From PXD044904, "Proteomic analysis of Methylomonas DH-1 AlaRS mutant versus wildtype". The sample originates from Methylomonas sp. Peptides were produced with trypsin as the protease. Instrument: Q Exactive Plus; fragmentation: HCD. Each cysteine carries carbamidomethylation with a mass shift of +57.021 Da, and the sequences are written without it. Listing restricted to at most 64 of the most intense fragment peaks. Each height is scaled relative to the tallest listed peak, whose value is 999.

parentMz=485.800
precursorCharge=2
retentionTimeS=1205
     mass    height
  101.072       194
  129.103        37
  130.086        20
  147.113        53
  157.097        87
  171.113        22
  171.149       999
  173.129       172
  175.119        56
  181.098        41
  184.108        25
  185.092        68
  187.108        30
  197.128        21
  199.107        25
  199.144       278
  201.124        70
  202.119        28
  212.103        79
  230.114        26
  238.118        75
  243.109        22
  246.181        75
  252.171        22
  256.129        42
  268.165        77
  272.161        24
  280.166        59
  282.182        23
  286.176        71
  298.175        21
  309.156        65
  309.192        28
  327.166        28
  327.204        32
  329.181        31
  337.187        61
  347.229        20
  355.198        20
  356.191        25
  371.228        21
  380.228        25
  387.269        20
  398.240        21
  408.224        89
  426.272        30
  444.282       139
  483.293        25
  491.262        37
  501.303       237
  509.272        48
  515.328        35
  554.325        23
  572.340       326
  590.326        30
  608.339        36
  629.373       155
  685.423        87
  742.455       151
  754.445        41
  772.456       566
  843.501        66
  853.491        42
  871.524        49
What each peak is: 147.11 y1, 246.18 y2, 347.23 y3, 444.28 y4, 501.30 y5, 572.34 y6, 685.42 y7, 772.46 y8, 871.52 y9, 199.14 b2, 286.18 b3, 129.10 y1-H2O, 130.09 y1-NH3, 426.27 y4-H2O, 483.29 y5-H2O, 554.33 y6-H2O, 754.45 y8-H2O, 268.17 b3-H2O, 171.15 a2, 171.11 int(PT-CO), 173.13 int(SL-CO), 181.10 int(PT-H2O), 187.11 int(VS), 199.11 int(PT), 201.12 int(SL), 238.12 int(GPT-H2O), 256.13 int(GPT), 272.16 int(SLA), 280.17 int(PTV-H2O), 298.18 int(PTV), 327.17 int(AGPT), 329.18 int(SLAG), 355.20 int(GPTV), 371.23 int(VSLA)
Candidate sequences:
#1 VVSLAGPTVK [99%]
PTMs: none | Formula: C44H79N11O13 | Theoretical neutral mass: 969.5859 Da | Matched intensity: 70% | Bonds covered: 9 of 9 | Measured neutral mass: 969.585 Da